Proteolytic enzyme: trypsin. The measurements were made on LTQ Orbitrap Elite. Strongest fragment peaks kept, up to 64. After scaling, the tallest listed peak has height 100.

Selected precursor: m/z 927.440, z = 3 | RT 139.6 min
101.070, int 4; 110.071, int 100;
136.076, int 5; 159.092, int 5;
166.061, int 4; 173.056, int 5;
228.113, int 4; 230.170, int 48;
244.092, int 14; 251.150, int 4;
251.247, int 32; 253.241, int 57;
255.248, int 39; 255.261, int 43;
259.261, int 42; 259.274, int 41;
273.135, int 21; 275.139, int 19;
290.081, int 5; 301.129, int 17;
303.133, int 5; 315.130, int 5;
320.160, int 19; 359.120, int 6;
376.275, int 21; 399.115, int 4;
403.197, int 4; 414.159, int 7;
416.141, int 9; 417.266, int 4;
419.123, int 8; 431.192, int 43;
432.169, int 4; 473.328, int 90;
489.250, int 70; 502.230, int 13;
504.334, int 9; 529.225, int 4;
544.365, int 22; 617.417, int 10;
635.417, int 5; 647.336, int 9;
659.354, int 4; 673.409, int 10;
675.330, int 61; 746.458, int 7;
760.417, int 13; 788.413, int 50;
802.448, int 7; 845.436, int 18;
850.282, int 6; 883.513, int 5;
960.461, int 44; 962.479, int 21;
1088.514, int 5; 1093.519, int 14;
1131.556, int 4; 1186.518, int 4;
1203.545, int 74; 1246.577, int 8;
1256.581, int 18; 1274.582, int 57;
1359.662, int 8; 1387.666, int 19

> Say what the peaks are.
376.275 = y1 +K[TMT6plex]; 473.328 = y2 +P; 544.365 = y3 +A; 673.409 = y4 +E; 802.448 = y5 +E; 962.479 = y6 +C[Carbamidomethyl]; 1093.519 = y7 +M; 1256.581 = y8 +Y; 489.250 = b3 +[TMT6plex]-GSD; 675.330 = b4 +W; 788.413 = b5 +L; 845.436 = b6 +G; 960.461 = b7 +D; 1088.514 = b8 +Q; 1203.545 = b9 +D; 1274.582 = b10 +A; 1387.666 = b11 +I; 1186.518 = b9-17; 647.336 = a4; 760.417 = a5; 173.056 = internal GD; 244.092 = internal DQ; 251.150 = internal IH; 273.135 = internal HY-28; 290.081 = internal C[Carbamidomethyl]E; 301.129 = internal HY; 315.130 = internal QDA; 359.120 = internal DQD; 416.141 = internal GDQD; 419.123 = internal C[Carbamidomethyl]EE; 432.169 = internal HYM; 502.230 = internal SDWL; 101.070 = imm Q; 110.071 = imm H; 136.076 = imm Y; 159.092 = imm W; 230.170 = whole tag

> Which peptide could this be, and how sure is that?
[TMT6plex]-GSDWLGDQDAIHYMC[Carbamidomethyl]EEAPK[TMT6plex], 99%

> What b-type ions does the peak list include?
b3, b4, b5, b6, b7, b8, b9, b10 and b11.

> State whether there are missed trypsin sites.
None.